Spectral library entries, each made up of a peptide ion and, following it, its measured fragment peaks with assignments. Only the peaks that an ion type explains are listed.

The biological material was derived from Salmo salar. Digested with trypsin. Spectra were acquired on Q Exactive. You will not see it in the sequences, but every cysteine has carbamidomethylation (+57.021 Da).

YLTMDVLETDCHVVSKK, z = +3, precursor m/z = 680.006
1529.7524: 0.065 <y13>
1315.6683: 0.245 <y11>
1202.5874: 0.278 <y10>
1184.5691: 0.038 <y10-H2O>
1073.5421: 0.287 <y9>
972.4944: 0.099 <y8>
881.4272: 0.079 <y15(2+)>
765.3835: 0.089 <y13(2+)>
658.3409: 0.136 <y11(2+)>
601.7971: 0.068 <y10(2+)>
560.3779: 0.071 <y5>
537.2733: 0.070 <y9(2+)>
461.3111: 0.153 <y4>
447.1927: 0.149 <internal TMDV>
378.2025: 0.082 <b3>
362.2390: 0.192 <y3>
348.1226: 0.525 <internal TMD>
277.1547: 0.246 <b2>
249.1600: 1.000 <a2>
Match probability: 98%

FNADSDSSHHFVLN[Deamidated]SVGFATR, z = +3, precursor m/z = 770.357
1348.6989: 0.185 <y12>
1211.6477: 0.347 <y11>
1064.5624: 0.566 <y10>
1024.9730: 0.259 <y19(2+)+i>
1024.4705: 0.167 <y19(2+)>
965.5051: 0.516 <y9>
931.4465: 0.158 <y17(2+)>
852.4269: 0.728 <y8>
737.3950: 1.000 <y7>
650.3616: 0.113 <y6>
551.2962: 0.148 <y5>
333.1566: 0.104 <b3>
262.1183: 0.439 <b2>
245.0921: 0.219 <b2-NH3>
175.1191: 0.202 <y1>
Match probability: 99%

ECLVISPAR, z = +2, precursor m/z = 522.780
755.4778: 0.498 <y7>
642.3933: 0.647 <y6>
543.3258: 1.000 <y5>
525.3195: 0.052 <y5-H2O>
430.2412: 0.506 <y4>
413.2167: 0.094 <y4-NH3>
403.1644: 0.091 <b3>
385.1542: 0.358 <b3-H2O>
326.1823: 0.244 <y3-NH3>
290.0805: 0.260 <b2>
272.0700: 0.505 <b2-H2O>
175.1191: 0.338 <y1>
Match probability: 99%

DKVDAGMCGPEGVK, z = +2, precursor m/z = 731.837
1219.5492: 0.465 <y12>
1120.4774: 1.000 <y11>
1005.4435: 0.559 <y10>
934.4100: 0.736 <y9>
877.3890: 0.111 <y8>
746.3494: 0.357 <y7>
586.3207: 0.340 <y6>
529.2955: 0.117 <y5>
458.2280: 0.199 <b4>
343.1967: 0.472 <b3>
325.1889: 0.185 <b3-H2O>
303.2027: 0.203 <y3>
244.1295: 0.492 <b2>
226.1187: 0.842 <b2-H2O>
Match probability: 99%